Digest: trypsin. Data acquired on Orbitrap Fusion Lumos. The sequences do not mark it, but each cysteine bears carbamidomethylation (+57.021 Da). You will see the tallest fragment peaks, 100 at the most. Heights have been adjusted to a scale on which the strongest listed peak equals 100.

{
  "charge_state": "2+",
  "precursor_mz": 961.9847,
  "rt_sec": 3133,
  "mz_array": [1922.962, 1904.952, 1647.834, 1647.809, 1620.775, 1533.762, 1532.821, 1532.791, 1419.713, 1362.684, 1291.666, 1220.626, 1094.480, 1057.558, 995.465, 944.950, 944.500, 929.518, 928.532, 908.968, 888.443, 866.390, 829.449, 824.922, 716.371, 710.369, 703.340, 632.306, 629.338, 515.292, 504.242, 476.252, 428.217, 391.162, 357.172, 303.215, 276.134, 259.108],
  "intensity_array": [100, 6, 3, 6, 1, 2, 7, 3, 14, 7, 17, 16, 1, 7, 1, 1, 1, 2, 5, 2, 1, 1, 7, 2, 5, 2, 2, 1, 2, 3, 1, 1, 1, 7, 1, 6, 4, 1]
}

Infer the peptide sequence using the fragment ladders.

Charge 2+ and m/z 961.9847 put the neutral mass of the precursor at 1921.955 Da.

y fragments, read from the C-terminus, starting with one water and one proton (19.018):
y2 303.215: +284.197 = a gap (could be K + R, in either order)
y4 515.292: +212.077 = a gap (could be D + P, in either order)
y5 629.338: +114.046 = N
y6 716.371: +87.033 = S
y7 829.449: +113.078 = L/I
y8 928.532: +99.083 = V
y9 1057.558: +129.026 = E
y10 1220.626: +163.068 = Y
y11 1291.666: +71.040 = A
y12 1362.684: +71.018 = A
y13 1419.713: +57.029 = G
y15 1647.834: +228.121 = a gap (could be D + L/I, or E + V, in either order)
From the final y ion to the whole peptide (MH+): 275.13 = a gap (could be F + Q, or K + M(+15.99), in either order)

b series, reading in from the N-terminus, initial value a proton (1.007):
b2 276.134: +275.127 = a gap (could be F + Q, or K + M(+15.99), in either order)
b3 391.162: +115.028 = D
b4 504.242: +113.080 = L/I
b(n) 632.306: +128.064 = a gap (could be Q, or A + G, in either order)
b(n) 703.340: +71.034 = A
b(n) 866.390: +163.050 = Y

Putting the steps together: [gap 275.127]DLGAAYEVLSN[gap 212.077][gap 284.197]. This is not a full sequence. L stands for leucine or isoleucine, which have the same mass.

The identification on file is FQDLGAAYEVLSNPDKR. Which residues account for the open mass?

275.127: FQ, 275.127 by calculation
212.077: PD, 212.080 by calculation
284.197: KR, 284.196 by calculation
Whole peptide: calculated 1921.953 Da, measured 1921.955.

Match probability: 0.99
Fragment matches: [(259.108, "b2-17"), (276.134, "b2"), (303.215, "y2"), (391.162, "b3"), (476.252, "a4"), (504.242, "b4"), (515.292, "y4"), (629.338, "y5"), (632.306, "b6"), (703.340, "b7"), (710.369, "y13^2"), (716.371, "y6"), (829.449, "y7"), (866.390, "b8"), (888.443, "y16^2"), (928.532, "y8"), (995.465, "b9"), (1057.558, "y9"), (1220.626, "y10"), (1291.666, "y11"), (1362.684, "y12"), (1419.713, "y13"), (1532.821, "y14"), (1620.775, "b15"), (1647.834, "y15"), (1922.962, "p")]